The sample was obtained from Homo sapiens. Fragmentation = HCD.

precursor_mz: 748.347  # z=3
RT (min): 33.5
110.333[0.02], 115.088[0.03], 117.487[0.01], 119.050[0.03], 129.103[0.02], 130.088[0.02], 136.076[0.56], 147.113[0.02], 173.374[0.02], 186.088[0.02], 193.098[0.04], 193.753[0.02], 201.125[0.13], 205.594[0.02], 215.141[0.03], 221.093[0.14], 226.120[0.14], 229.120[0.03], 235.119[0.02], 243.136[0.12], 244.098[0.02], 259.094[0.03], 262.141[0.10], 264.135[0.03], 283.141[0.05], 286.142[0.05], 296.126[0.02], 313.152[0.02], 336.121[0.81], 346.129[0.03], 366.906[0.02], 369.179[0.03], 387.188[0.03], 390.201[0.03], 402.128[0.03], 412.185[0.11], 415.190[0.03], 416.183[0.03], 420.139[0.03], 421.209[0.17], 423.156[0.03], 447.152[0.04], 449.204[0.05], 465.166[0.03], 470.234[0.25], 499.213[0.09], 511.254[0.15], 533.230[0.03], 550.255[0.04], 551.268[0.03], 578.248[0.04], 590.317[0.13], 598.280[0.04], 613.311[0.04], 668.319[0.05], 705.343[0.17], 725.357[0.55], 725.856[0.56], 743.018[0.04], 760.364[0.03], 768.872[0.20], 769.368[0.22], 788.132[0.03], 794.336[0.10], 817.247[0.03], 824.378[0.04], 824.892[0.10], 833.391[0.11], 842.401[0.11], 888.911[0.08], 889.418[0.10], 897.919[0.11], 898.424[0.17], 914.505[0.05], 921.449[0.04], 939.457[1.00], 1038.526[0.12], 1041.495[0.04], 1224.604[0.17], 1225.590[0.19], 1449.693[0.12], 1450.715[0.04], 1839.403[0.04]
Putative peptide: YGDLEESPQGEVPHDSLQDK [99%]
Explained intensity: 83%
Cleavages seen: 15 of 19
Source protein: Engulfment and cell motility protein 1 (ELMO1, Q92556)
Residues: 588-607
Taxon: Homo sapiens
Residues the ladder does not order: Y1-G2, P8-Q9, G10-E11, S16-L17
Marked peaks:
- y1, 147.11
- y2, 262.14
- y3, 390.20
- y5, 590.32
- y6, 705.34
- y7, 842.40
- y8, 939.46
- y8^2+, 470.23
- y9, 1038.53
- y11, 1224.60
- y13, 1449.69
- y13^2+, 725.36
- y14^2+, 768.87
- y15^2+, 833.39
- y16^2+, 897.92
- b2, 221.09
- b3, 336.12
- b4, 449.20
- b5, 578.25
- y1-18, 129.10
- y1-17, 130.09
- y8-18, 921.45
- y9-17^2+, 511.25
- y12-17^2+, 668.32
- y14-17^2+, 760.36
- y16-18^2+, 888.91
- a2, 193.10
- a4, 421.21
- a5, 550.26
- internal QG, 186.09
- internal SL, 201.13
- internal LE-28, 215.14
- internal PQ, 226.12
- internal DL, 229.12
- internal PH, 235.12
- internal LE, 243.14
- internal EE, 259.09
- internal PQG, 283.14
- internal GDL, 286.14
- internal SPQ, 313.15
- internal EES, 346.13
- internal PQGE, 412.19
- immonium Y, 136.08
- y13^2+ isotope, 725.86
- y14^2+ isotope, 769.37
- y16-18^2+ isotope, 889.42
- y16^2+ isotope, 898.42